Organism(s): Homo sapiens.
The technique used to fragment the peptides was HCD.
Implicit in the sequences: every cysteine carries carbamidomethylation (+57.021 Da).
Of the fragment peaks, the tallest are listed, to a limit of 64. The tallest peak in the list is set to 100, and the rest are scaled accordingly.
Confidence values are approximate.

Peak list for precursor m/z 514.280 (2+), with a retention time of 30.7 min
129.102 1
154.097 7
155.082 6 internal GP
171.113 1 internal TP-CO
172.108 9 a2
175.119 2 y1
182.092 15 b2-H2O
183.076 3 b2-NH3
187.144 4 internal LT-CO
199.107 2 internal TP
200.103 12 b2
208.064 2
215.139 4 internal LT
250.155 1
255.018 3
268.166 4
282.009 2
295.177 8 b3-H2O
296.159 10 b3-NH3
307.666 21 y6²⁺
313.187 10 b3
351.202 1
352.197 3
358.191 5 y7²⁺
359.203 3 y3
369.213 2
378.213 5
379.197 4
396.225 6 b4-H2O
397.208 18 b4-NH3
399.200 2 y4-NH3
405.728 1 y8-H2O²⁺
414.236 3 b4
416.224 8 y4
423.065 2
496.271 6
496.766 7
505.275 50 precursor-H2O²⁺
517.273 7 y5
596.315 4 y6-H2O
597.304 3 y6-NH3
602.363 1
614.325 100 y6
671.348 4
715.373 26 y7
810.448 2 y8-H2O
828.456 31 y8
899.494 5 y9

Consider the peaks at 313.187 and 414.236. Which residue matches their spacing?
The gap comes to 101.049. The residue that fits is threonine (T), residue mass 101.048.

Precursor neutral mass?
By the relation M = (m/z − 1.00728) × 2, M is 1026.545 Da.

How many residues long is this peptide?
The peptide has 10 residues.

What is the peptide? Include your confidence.
QALTPTGPSR
Estimated probability: 99%
Not ruled out: nothing close

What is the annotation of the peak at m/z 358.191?
m/z 358.191 is assigned as y7²⁺, that is, the last 7 residues (TPTGPSR), charge 2+.